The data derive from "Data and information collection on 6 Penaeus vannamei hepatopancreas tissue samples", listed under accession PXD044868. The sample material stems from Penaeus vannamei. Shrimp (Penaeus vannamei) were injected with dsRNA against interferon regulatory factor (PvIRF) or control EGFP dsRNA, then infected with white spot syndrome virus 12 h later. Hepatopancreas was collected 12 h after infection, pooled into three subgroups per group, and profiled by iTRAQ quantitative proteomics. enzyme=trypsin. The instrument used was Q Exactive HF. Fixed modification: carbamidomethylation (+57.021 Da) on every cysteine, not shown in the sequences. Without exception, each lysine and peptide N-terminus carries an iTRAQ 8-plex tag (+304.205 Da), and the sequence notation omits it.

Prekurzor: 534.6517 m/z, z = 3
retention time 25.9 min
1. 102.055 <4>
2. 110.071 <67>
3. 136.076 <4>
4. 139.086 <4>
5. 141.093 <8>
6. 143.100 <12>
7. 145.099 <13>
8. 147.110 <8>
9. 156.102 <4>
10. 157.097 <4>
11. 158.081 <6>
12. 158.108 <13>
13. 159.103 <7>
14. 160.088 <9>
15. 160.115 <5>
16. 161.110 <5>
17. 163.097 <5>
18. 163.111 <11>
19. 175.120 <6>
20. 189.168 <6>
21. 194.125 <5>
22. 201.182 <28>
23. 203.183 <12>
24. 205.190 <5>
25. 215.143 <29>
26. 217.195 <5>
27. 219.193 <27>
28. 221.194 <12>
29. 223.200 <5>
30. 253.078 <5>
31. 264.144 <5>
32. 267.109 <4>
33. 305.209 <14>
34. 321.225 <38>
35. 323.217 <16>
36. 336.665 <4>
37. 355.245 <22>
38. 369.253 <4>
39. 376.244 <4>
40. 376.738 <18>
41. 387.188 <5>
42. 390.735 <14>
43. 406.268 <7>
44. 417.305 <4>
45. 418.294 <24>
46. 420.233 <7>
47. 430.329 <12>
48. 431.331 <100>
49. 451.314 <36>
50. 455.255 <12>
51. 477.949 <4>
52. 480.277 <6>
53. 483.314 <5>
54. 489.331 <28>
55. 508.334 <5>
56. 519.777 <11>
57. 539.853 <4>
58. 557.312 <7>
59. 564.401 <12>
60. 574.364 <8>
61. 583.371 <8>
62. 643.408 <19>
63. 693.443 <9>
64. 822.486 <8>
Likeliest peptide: LAPGHEEIK, 99%
Mods: only the fixed ones
Formula: C58[13C]14H120N18[15N]2O20
Precursor error: -4.1 ppm
Order taken from the database: P3-G4
Matched peaks: Imm-E = 102.055; Imm-H = 110.071; b5++ = 390.735; b1+ = 418.294; y1+ = 451.314; b6++ = 455.255; y5++ = 480.277; b2+ = 489.331; b7++ = 519.777; y7++ = 557.312; y2+ = 564.401; b4+ = 643.408; y3+ = 693.443; y4+ = 822.486